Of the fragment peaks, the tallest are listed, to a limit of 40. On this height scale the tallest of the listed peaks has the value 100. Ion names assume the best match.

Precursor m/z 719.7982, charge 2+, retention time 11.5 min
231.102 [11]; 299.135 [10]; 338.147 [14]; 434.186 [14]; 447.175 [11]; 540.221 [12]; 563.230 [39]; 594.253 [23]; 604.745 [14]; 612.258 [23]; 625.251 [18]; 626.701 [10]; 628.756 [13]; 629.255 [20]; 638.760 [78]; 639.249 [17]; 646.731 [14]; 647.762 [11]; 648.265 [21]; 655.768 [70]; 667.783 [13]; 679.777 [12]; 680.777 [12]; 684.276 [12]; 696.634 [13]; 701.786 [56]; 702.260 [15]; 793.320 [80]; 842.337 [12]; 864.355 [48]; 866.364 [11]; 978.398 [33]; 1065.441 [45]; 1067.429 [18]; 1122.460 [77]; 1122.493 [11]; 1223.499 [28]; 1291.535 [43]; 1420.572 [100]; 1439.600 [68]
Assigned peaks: {"299.135": "b_4-H2O", "434.186": "y_4", "563.230": "y_5", "612.258": "y_12^2", "629.255": "b_8-NH3", "655.768": "y_13^2", "793.320": "y_7", "864.355": "y_8", "978.398": "y_9", "1122.460": "y_11", "1223.499": "y_12"}
Proposed peptide: GASTGSNATEEDGDK [99%]
Calculated mass: 1437.5856 Da
Error: -2.6 ppm
Matched intensity: 38%
Cleavages seen: 8 of 14
Protein: ATP-dependent clp protease ATP-binding subunit ClpA (clpA, A0A0H3C9D6)

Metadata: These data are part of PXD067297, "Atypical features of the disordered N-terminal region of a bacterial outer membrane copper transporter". Sample from Caulobacter vibrioides NA1000. Recorded for this sample: strain: NA1000; medium: PYE. Digestion enzyme: trypsin. MS instrument: timsTOF Pro.